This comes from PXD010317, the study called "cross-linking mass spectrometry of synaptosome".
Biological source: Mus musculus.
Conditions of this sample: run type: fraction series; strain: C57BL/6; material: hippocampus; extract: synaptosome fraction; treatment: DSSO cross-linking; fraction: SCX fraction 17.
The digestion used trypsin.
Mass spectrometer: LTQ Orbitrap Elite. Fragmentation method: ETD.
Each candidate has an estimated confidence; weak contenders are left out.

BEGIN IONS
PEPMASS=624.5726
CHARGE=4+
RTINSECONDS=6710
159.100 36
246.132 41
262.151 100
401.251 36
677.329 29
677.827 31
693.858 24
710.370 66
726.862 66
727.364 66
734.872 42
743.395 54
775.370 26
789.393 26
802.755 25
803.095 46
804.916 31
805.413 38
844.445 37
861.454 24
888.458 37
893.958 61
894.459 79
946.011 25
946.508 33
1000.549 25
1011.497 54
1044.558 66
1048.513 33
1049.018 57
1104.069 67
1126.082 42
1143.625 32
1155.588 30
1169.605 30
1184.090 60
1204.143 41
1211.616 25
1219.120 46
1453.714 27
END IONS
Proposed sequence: LGVNDC(cam)VLRVNEVDVSEVVHSR [very strong]
PTMs: carbamidomethylation on C6 | Precursor mass error: +0.6 ppm | Matched intensity: 69% | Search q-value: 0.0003 | Stretches of unproven order: G2-N4, D5-V7, N11-E12, D14-S16, E17-H20
Fragment matches:
y2: 262.151
z1: 159.100
z2: 246.132
z6: 710.370
z9: 1011.497
z12^2+: 677.329
z13^2+: 726.862
z14^2+: 804.916
z15^2+: 861.454
z18^2+: 1048.513
z21^3+: 789.393
c4: 401.251
c7: 775.370
c8: 888.458
c9: 1044.558
c10: 1143.625
c12^2+: 693.858
c13^2+: 743.395
c16^2+: 893.958
c20^2+: 1126.082
c21^2+: 1169.605
z12^2+ isotope: 677.827
z13^2+ isotope: 727.364
z14^2+ isotope: 805.413
c16^2+ isotope: 894.459
z18^2+ isotope: 1049.018